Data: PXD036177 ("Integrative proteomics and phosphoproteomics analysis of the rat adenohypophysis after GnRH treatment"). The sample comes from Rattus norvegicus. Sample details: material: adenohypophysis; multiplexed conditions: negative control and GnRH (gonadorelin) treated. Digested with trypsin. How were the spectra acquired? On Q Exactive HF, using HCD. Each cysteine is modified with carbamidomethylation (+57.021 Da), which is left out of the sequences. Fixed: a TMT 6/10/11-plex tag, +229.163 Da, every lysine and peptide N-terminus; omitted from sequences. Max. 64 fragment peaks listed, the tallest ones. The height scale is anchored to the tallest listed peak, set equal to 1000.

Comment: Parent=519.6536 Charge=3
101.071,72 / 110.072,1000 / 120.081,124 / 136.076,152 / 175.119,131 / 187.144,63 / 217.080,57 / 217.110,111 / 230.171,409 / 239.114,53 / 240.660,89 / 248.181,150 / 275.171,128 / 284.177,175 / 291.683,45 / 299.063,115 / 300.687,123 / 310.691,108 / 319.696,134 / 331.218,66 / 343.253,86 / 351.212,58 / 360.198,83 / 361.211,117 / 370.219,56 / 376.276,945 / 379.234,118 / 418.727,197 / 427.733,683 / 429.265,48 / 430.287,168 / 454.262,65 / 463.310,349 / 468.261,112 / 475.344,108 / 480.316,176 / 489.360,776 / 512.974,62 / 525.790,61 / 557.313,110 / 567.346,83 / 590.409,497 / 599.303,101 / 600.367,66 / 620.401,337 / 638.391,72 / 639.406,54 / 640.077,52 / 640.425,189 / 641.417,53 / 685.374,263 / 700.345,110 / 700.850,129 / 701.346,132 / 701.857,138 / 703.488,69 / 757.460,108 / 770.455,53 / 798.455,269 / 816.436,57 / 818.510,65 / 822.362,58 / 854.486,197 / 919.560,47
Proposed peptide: IHSATDLTLK
Reliability: 0.99
Modifications: only the fixed ones | Molecular formula: C64[13C]8H123N15[15N]2O20 | Calculated mass: 1555.9339 Da | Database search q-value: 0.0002 | Observed mass: 1555.939 Da | Residues whose order the peaks leave open: none
Ion assignments:
immonium H: 110.072
int TD: 217.080
intact tag: 230.171
b2(2+): 240.660
b3-H2O(2+): 275.171
b3(2+): 284.177
b4-H2O(2+): 310.691
b4(2+): 319.696
b1: 343.253
b5-H2O(2+): 361.211
b5(2+): 370.219
y1: 376.276
b6-H2O(2+): 418.727
b6(2+): 427.733
b2: 480.316
y2: 489.360
b8-H2O(2+): 525.790
b3: 567.346
y3: 590.409
y4: 703.488
y6: 919.560
Probable co-eluting peptide: TPEQLHMLK (3+, m/z 518.98): b3 557.313, y3 620.401, b4 685.374, y4 757.460, b5 798.455